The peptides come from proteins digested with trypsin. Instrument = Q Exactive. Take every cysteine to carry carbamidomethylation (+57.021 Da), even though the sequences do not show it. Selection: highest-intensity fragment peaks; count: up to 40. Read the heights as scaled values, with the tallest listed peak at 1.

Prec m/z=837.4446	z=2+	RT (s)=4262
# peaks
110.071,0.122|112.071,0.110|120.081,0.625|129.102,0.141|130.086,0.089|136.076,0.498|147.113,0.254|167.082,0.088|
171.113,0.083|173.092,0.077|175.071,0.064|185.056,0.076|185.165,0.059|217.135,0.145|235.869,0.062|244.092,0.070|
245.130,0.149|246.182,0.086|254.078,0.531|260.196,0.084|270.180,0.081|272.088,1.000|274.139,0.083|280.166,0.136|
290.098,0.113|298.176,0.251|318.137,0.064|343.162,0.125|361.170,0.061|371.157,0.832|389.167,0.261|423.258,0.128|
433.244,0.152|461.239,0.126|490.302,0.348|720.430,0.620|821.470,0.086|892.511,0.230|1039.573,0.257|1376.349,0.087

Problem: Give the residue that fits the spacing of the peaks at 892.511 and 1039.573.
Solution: The difference is 147.062, which corresponds to phenylalanine (F), residue mass 147.068.

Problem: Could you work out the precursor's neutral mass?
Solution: The value is 1672.875 Da, the product of (m/z − 1.00728) and 2.

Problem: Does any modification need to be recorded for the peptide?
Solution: The answer is no.

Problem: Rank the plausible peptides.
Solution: DSSVVFFATPSLYLK
Certainty: 99%

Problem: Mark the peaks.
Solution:
147.113 → y1
260.196 → y2
423.258 → y3
720.430 → y6
821.470 → y7
892.511 → y8
1039.573 → y9
290.098 → b3
389.167 → b4
129.102 → y1-H2O
130.086 → y1-NH3
185.056 → b2-H2O
272.088 → b3-H2O
371.157 → b4-H2O
175.071 → a2
361.170 → a4
173.092 → int(AT)
274.139 → int(SSV)
280.166 → int(PSL-H2O)
298.176 → int(PSL)
433.244 → int(SVVF)
461.239 → int(PSLY)
120.081 → imm. F
136.076 → imm. Y